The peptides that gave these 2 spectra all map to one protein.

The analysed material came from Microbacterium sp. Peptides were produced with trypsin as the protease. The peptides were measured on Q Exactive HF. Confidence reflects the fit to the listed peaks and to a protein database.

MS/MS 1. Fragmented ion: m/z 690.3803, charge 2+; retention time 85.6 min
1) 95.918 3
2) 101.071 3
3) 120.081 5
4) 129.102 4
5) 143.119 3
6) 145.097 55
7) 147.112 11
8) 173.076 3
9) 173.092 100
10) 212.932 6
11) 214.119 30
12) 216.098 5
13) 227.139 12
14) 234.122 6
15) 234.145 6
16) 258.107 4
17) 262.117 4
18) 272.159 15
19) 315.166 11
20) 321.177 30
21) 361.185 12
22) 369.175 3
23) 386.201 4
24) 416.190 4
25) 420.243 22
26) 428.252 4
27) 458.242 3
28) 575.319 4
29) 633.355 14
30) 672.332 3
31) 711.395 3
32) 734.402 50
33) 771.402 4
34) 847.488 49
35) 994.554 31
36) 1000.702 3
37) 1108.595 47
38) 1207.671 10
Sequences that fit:
1) TAVNFLTNVVSSK (prob. 0.99)
Annotation:
1) 95.918 3 (?)
2) 101.071 3 (?)
3) 120.081 5 (imm. F)
4) 129.102 4 (y1-H2O)
5) 143.119 3 (?)
6) 145.097 55 (a2)
7) 147.112 11 (y1)
8) 173.076 3 (?)
9) 173.092 100 (b2)
10) 212.932 6 (?)
11) 214.119 30 (int(VN))
12) 216.098 5 (int(TN))
13) 227.139 12 (?)
14) 234.122 6 (int(NF-CO))
15) 234.145 6 (y2)
16) 258.107 4 (?)
17) 262.117 4 (int(NF))
18) 272.159 15 (b3)
19) 315.166 11 (int(TNV))
20) 321.177 30 (y3)
21) 361.185 12 (int(VNF))
22) 369.175 3 (b4-NH3)
23) 386.201 4 (b4)
24) 416.190 4 (?)
25) 420.243 22 (y4)
26) 428.252 4 (int(LTNV))
27) 458.242 3 (?)
28) 575.319 4 (?)
29) 633.355 14 (y6)
30) 672.332 3 (?)
31) 711.395 3 (?)
32) 734.402 50 (y7)
33) 771.402 4 (?)
34) 847.488 49 (y8)
35) 994.554 31 (y9)
36) 1000.702 3 (?)
37) 1108.595 47 (y10)
38) 1207.671 10 (y11)

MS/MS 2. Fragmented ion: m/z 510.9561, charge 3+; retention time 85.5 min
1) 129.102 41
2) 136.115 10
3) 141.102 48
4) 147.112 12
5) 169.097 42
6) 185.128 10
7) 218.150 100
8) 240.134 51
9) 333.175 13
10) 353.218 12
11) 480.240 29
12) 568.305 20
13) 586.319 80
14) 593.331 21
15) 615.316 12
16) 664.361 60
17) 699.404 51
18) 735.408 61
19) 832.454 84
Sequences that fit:
1) KAGSIELPAALFDAK (prob. 0.99)
Annotation:
1) 129.102 41 (y1-H2O)
2) 136.115 10 (?)
3) 141.102 48 (int(PA-CO))
4) 147.112 12 (y1)
5) 169.097 42 (int(PA))
6) 185.128 10 (int(AL))
7) 218.150 100 (y2)
8) 240.134 51 (b3-NH3)
9) 333.175 13 (y3)
10) 353.218 12 (int(LPAA))
11) 480.240 29 (y4)
12) 568.305 20 (b6-H2O)
13) 586.319 80 (b6)
14) 593.331 21 (y5)
15) 615.316 12 (int(PAALFD))
16) 664.361 60 (y6)
17) 699.404 51 (b7)
18) 735.408 61 (y7)
19) 832.454 84 (y8)

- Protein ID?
  Large ribosomal subunit protein uL4 (rplD, A0A4Y4B138, Microbacterium maritypicum).

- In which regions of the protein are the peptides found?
  KAGSIELPAALFDAK (17-31), TAVNFLTNVVSSK (143-155).

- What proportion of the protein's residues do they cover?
  28/220 residues (13%).